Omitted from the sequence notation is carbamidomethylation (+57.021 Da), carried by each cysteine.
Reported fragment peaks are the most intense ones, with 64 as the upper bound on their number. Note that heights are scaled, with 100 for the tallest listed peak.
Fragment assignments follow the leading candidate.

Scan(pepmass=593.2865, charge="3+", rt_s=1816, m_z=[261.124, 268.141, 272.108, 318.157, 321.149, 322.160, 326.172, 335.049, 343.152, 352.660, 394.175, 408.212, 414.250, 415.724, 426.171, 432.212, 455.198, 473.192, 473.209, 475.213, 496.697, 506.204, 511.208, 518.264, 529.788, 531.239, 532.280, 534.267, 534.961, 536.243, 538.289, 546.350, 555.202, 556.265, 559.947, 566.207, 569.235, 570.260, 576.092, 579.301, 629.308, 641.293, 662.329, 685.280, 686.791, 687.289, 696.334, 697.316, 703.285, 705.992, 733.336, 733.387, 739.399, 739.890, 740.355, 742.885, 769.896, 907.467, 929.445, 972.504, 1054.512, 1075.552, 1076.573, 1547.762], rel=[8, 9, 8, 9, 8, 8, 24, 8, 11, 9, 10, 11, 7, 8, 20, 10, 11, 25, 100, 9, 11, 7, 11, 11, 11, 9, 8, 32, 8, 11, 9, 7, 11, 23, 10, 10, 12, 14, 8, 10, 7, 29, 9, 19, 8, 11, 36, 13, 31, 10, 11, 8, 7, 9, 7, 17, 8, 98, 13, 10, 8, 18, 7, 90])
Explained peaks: 326.172 int PDL; 473.209 int PDLM[+15.9949]; 534.267 y4+; 538.289 y9++; 556.265 b5+; 570.260 int PDLM[+15.9949]P; 641.293 int PDLM[+15.9949]PA; 685.280 b6-H2O+; 703.285 b6+; 907.467 y7+; 1075.552 y9+; 1547.762 y13+
Candidates, best first:
- ETPDLM[+15.9949]PAPIYYSHK (0.90)
Modifications: oxidation on M6; Formula: C81H120N18O25S; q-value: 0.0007; From protein: Methionine adenosyltransferase (metK, Q57AA5); Organism: Brucella abortus; Order not shown by the fragments: E1-T2, P3-L5, P7-A8, P9-Y11, Y12-K15

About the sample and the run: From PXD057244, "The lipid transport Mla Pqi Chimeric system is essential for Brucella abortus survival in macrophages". In terms of species, the sample is from Brucella abortus. Cells lysed with DDM buffer and sonicated; avidin blocking; MpcA-StrepTag affinity purification on MagStrep XT beads; FASP tryptic digestion; LC-MS/MS on a timsTOF Pro. Conditions of this sample: material: cell lysate; extract: Strep-tag affinity pull-down of MpcA (MagStrep XT beads). The digestion used trypsin. Measured on timsTOF Pro.